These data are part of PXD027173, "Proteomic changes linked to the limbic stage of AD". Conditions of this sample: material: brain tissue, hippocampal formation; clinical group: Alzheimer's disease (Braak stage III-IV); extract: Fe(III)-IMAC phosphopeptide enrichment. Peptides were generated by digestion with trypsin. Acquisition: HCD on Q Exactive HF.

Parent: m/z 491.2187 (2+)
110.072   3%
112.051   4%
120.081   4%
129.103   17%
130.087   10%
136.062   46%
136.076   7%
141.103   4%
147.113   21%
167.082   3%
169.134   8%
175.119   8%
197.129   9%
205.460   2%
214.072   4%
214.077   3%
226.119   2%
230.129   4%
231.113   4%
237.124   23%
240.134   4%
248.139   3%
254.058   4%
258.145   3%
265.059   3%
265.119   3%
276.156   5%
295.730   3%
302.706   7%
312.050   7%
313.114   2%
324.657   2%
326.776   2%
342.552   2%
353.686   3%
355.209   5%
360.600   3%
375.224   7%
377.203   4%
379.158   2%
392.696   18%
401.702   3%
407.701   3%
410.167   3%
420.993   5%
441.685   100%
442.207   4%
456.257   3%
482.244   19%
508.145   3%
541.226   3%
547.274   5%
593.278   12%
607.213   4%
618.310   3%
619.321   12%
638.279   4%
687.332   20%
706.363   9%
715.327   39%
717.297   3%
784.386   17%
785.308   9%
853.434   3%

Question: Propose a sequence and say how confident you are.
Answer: VPS(ph)AGDVEK (confidence 99%)

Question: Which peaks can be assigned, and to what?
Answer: 441.685 [y8++], 147.113 [y1], 687.332 [y7-H3PO4], 392.696 [y8-H3PO4++], 784.386 [y8-H3PO4], 129.103 [y1-H2O], 130.087 [y1-NH3], 785.308 [y7], 197.129 [b2], 169.134 [a2], 375.224 [y3], 547.274 [y5], 276.156 [y2], 607.213 [b6], 258.145 [y2-H2O], 508.145 [int. PS(ph)AGD], 265.059 [int. PS(ph)], 618.310 [y6]
Further peaks fit a co-eluting peptide: QFLSETEK, 2+, precursor 491.25. Ions: 377.203 [y3], 593.278 [y5], 706.363 [y6], 853.434 [y7]